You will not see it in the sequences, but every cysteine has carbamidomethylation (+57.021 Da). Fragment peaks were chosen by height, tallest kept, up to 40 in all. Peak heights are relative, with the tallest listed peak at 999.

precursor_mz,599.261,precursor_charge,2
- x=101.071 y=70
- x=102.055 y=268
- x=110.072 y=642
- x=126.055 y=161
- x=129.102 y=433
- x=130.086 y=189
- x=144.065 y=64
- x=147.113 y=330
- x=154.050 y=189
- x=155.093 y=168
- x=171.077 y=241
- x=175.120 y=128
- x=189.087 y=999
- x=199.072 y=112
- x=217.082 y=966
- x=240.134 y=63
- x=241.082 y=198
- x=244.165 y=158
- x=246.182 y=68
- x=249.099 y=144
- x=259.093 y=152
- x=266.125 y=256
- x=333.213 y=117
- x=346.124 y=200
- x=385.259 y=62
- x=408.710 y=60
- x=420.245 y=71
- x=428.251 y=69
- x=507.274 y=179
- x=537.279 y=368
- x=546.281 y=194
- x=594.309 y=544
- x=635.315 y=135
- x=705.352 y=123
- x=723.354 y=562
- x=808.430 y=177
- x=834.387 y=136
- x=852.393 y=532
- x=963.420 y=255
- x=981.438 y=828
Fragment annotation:
  102.055 imm(E)
  129.102 y1-18
  130.086 y1-17
  147.113 y1
  189.087 a2
  199.072 b2-18
  217.082 b2
  241.082 internal EE-18
  246.182 y2
  259.093 internal EE
  333.213 y3
  346.124 b3
  420.245 y4
  507.274 y5
  594.309 y6
  723.354 y7
  834.387 y8-18
  852.393 y8
  963.420 y9-18
  981.438 y9
Proposed peptides:
- SEEEQ(deam)SSSSVK	firm, 99%
Elemental formula: C46H76N12O25
Bond coverage: 9 of 10
Precursor neutral mass: 1196.507 Da
Stretches of unproven order: S1-E2

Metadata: Sample source (organism): Homo sapiens. The digestion used trypsin. These are HCD spectra.